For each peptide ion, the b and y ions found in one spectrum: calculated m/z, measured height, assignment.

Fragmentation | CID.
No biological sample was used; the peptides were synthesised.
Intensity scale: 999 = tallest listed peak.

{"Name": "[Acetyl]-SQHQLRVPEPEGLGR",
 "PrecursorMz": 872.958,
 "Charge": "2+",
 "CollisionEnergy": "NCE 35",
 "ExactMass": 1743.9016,
 "Mz": [395.167, 402.246, 494.770, 523.226, 559.291, 611.849, 628.341, 636.310, 672.339, 675.878, 700.849, 744.408, 757.384, 785.902, 792.411, 808.437, 854.437, 891.480, 953.505, 988.532, 1117.575, 1214.628, 1222.690, 1343.670, 1400.692, 1513.776, 1570.797],
 "rel": [60, 340, 10, 140, 30, 90, 929, 80, 10, 30, 40, 70, 40, 40, 220, 20, 569, 130, 180, 30, 999, 10, 20, 360, 20, 20, 80],
 "ann": ["b3", "y4", "b8^2", "b4", "b9^2", "y11^2", "y6", "b5", "b11^2", "y12^2", "b12^2", "y13^2", "y7", "b14^2", "b6", "y14^2", "y8", "b7", "y9", "b8", "b9", "b10", "y11", "b11", "b12", "b13", "b14"]}

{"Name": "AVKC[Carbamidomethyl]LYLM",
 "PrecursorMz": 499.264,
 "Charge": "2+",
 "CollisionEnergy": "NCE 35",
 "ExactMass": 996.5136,
 "Mz": [150.058, 171.113, 263.142, 299.208, 368.197, 414.211, 424.739, 426.206, 459.238, 463.746, 539.290, 572.323, 699.320, 735.386, 827.415, 848.470],
 "rel": [190, 140, 450, 30, 50, 20, 300, 380, 40, 60, 20, 559, 150, 739, 789, 999],
 "ann": ["y1", "b2", "y2", "b3", "b6^2", "y6^2", "b7^2", "y3", "b4", "y7^2", "y4", "b5", "y5", "b6", "y6", "b7"]}

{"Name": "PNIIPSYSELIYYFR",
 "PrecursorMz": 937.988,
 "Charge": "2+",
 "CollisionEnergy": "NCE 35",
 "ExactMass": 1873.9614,
 "Mz": [322.187, 325.187, 438.271, 485.251, 535.324, 622.356, 648.314, 670.830, 719.356, 761.398, 775.898, 785.419, 832.440, 872.451, 874.482, 889.462, 1001.494, 1003.525, 1090.557, 1114.578, 1227.662, 1253.620, 1340.652, 1390.725, 1437.705, 1550.789, 1553.789],
 "rel": [10, 110, 320, 50, 20, 30, 110, 20, 40, 50, 60, 40, 20, 20, 50, 40, 20, 20, 60, 20, 80, 10, 20, 20, 999, 50, 20],
 "ann": ["y2", "b3", "b4", "y3", "b5", "b6", "y4", "y10^2", "y11^2", "y5", "y12^2", "b7", "y13^2", "b8", "y6", "y14^2", "b9", "y7", "y8", "b10", "b11", "y9", "y10", "b12", "y11", "y12", "b13"]}

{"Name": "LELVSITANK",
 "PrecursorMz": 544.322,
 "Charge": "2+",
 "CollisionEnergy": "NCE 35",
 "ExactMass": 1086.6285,
 "Mz": [243.134, 261.156, 332.193, 356.218, 423.258, 433.241, 455.286, 487.779, 633.357, 655.403, 732.425, 756.450, 827.487, 845.509, 941.530, 974.552],
 "rel": [629, 50, 100, 380, 70, 220, 370, 30, 889, 110, 490, 30, 30, 999, 20, 30],
 "ann": ["b2", "y2", "y3", "b3", "y8^2", "y4", "b4", "y9^2", "y6", "b6", "y7", "b7", "b8", "y8", "b9", "y9"]}

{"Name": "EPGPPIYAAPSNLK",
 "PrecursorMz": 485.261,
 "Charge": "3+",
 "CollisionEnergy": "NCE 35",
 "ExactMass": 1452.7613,
 "Mz": [187.624, 227.103, 279.666, 284.124, 315.184, 350.703, 374.240, 381.177, 432.235, 461.272, 537.303, 558.325, 585.830, 591.314, 614.340, 629.362, 700.399, 754.377, 825.414, 896.451],
 "rel": [10, 40, 150, 10, 140, 90, 20, 20, 270, 20, 80, 999, 80, 80, 569, 140, 50, 50, 160, 40],
 "ann": ["y3^2", "b2", "y5^2", "b3", "y6^2", "y7^2", "y3", "b4", "y8^2", "y4", "y10^2", "y5", "y11^2", "b6", "y12^2", "y6", "y7", "b7", "b8", "b9"]}

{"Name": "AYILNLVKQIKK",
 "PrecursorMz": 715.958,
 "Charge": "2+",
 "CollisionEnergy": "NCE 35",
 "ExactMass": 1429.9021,
 "Mz": [235.108, 275.208, 348.192, 372.261, 388.292, 428.803, 458.287, 461.276, 485.824, 516.350, 522.316, 542.366, 575.319, 578.858, 598.908, 642.906, 644.445, 680.440, 688.403, 787.471, 856.598, 915.566, 970.641, 1043.625, 1083.725, 1156.709, 1196.809, 1284.804],
 "rel": [320, 180, 589, 190, 230, 140, 280, 509, 210, 250, 220, 999, 200, 290, 989, 140, 270, 859, 619, 130, 40, 230, 989, 160, 430, 420, 130, 400],
 "ann": ["b2", "y2", "b3", "y6^2", "y3", "y7^2", "b8^2", "b4", "y8^2", "y4", "b9^2", "y9^2", "b5", "b10^2", "y10^2", "b11^2", "y5", "y11^2", "b6", "b7", "y7", "b8", "y8", "b9", "y9", "b10", "y10", "b11"]}

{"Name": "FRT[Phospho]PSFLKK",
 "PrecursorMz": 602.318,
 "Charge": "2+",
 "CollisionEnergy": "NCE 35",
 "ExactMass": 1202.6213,
 "Mz": [268.184, 275.208, 304.177, 360.226, 388.292, 450.733, 465.218, 485.191, 529.265, 535.360, 582.244, 669.276, 719.445, 816.344, 900.459, 929.428, 1056.560, 1057.523],
 "rel": [10, 70, 110, 50, 170, 20, 10, 569, 100, 280, 30, 30, 999, 60, 40, 450, 10, 340],
 "ann": ["y4^2", "y2", "b2", "y6^2", "y3", "y7^2", "b7^2", "b3", "b8^2", "y4", "b4", "b5", "y6", "b6", "y7", "b7", "y8", "b8"]}

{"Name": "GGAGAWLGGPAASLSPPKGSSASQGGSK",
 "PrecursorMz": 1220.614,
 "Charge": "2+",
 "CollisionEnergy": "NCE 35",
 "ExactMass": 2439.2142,
 "Mz": [476.246, 500.225, 563.278, 613.309, 634.315, 670.331, 721.348, 727.352, 808.380, 857.442, 865.401, 885.953, 895.442, 914.463, 939.479, 966.479, 971.005, 982.995, 993.496, 1047.024, 1053.511, 1064.045, 1090.549, 1099.564, 1104.046, 1128.074, 1147.562, 1163.593, 1166.595, 1187.601, 1192.104, 1253.627, 1274.634, 1350.680, 1387.718, 1474.750, 1545.787, 1575.828, 1616.824, 1632.849, 1713.877, 1719.881, 1770.898, 1806.913, 1827.920, 1877.950, 1941.004, 1964.982],
 "rel": [10, 20, 40, 30, 10, 10, 40, 20, 40, 30, 150, 30, 30, 130, 20, 70, 270, 20, 40, 20, 40, 150, 100, 10, 10, 110, 50, 60, 80, 999, 20, 140, 280, 10, 90, 240, 110, 50, 30, 30, 160, 30, 120, 10, 250, 30, 70, 20],
 "ann": ["y5", "b6", "y6", "b7", "y7", "b8", "y8", "b9", "y9", "y19^2", "y10", "y20^2", "b11", "y21^2", "b22^2", "b12", "y22^2", "b23^2", "y11", "b24^2", "b13", "y23^2", "y12", "y24^2", "b26^2", "y25^2", "b27^2", "y26^2", "b14", "y13", "y27^2", "b15", "y14", "b16", "y15", "y16", "y17", "b18", "y18", "b19", "y19", "b20", "y20", "b21", "y21", "b22", "y22", "b23"]}

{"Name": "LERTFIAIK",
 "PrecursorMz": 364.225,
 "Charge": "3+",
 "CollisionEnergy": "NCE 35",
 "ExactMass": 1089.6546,
 "Mz": [147.113, 166.121, 222.663, 243.134, 250.645, 260.197, 296.197, 324.179, 331.234, 346.721, 380.721, 399.235, 416.240, 424.771, 444.318, 472.782, 489.293, 500.283, 591.386, 647.351, 760.435, 831.472],
 "rel": [80, 40, 110, 70, 30, 70, 30, 210, 679, 30, 80, 30, 130, 549, 410, 30, 999, 40, 20, 260, 20, 50],
 "ann": ["y1", "y3^2", "y4^2", "b2", "b4^2", "y2", "y5^2", "b5^2", "y3", "y6^2", "b6^2", "b3", "b7^2", "y7^2", "y4", "b8^2", "y8^2", "b4", "y5", "b5", "b6", "b7"]}

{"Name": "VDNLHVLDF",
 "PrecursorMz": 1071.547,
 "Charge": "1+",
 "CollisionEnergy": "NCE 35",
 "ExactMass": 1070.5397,
 "Mz": [442.230, 579.289, 630.325, 678.357, 743.409, 791.441, 857.452, 906.468, 972.479],
 "rel": [10, 350, 180, 999, 20, 569, 110, 749, 20],
 "ann": ["b4", "b5", "y5", "b6", "y6", "b7", "y7", "b8", "y8"]}

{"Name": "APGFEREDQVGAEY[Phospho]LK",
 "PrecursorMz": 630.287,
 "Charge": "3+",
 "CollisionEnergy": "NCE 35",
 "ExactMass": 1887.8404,
 "Mz": [226.119, 260.197, 373.187, 380.667, 430.202, 451.704, 494.231, 502.230, 503.227, 515.733, 551.744, 565.267, 593.778, 616.266, 658.331, 693.818, 694.316, 703.306, 758.838, 760.328, 787.373, 815.333, 832.372, 859.396, 860.883, 871.875, 902.400, 909.409, 987.455, 1030.459, 1129.527],
 "rel": [14, 14, 28, 14, 42, 141, 14, 28, 70, 281, 253, 352, 113, 42, 28, 28, 56, 127, 113, 760, 28, 42, 127, 127, 999, 42, 42, 99, 14, 70, 28],
 "ann": ["b3", "y2", "b4", "y6^2", "y7^2", "b8^2", "y8^2", "b5", "y3", "b9^2", "y9^2", "b10^2", "b11^2", "y10^2", "b6", "b13^2", "y11^2", "y5", "y12^2", "y6", "b7", "b14^2", "y13^2", "y7", "y14^2", "b15^2", "b8", "y15^2", "y8", "b9", "b10"]}

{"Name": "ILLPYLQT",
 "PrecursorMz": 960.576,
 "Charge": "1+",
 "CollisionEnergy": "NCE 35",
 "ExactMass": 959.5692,
 "Mz": [361.208, 524.271, 600.376, 621.324, 713.460, 734.408, 841.518, 847.492],
 "rel": [10, 10, 210, 999, 480, 270, 420, 70],
 "ann": ["y3", "y4", "b5", "y5", "b6", "y6", "b7", "y7"]}

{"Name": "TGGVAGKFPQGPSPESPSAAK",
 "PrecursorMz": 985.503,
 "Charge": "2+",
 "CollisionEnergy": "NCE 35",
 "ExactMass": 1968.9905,
 "Mz": [315.166, 386.203, 443.225, 473.272, 560.304, 571.320, 626.812, 700.346, 718.388, 764.394, 786.399, 792.904, 815.441, 828.423, 841.413, 873.431, 876.931, 877.957, 906.468, 912.450, 934.979, 943.500, 970.484, 1000.521, 1027.505, 1097.574, 1155.564, 1184.606, 1252.617, 1399.685, 1410.701, 1497.733, 1527.780, 1584.802, 1655.839, 1752.855],
 "rel": [10, 40, 10, 70, 110, 80, 20, 290, 400, 40, 140, 140, 20, 130, 50, 20, 20, 20, 70, 50, 10, 110, 120, 30, 220, 10, 10, 80, 999, 380, 100, 70, 20, 60, 30, 10],
 "ann": ["b4", "b5", "b6", "y5", "y6", "b7", "y13^2", "y14^2", "b8", "y15^2", "y8", "y16^2", "b9", "y17^2", "b18^2", "y9", "b19^2", "y18^2", "y19^2", "b20^2", "y20^2", "b10", "y10", "b11", "y11", "b12", "y12", "b13", "y13", "y14", "b15", "b16", "y15", "y16", "y17", "b19"]}

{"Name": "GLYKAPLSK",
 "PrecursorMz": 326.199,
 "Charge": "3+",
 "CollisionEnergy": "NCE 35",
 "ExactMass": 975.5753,
 "Mz": [171.113, 222.644, 234.145, 267.158, 315.684, 347.229, 372.226, 403.742, 444.282, 515.319, 533.308],
 "rel": [100, 40, 10, 20, 20, 20, 10, 999, 30, 20, 20],
 "ann": ["b2", "y4^2", "y2", "b5^2", "b6^2", "y3", "b7^2", "y7^2", "y4", "y5", "b5"]}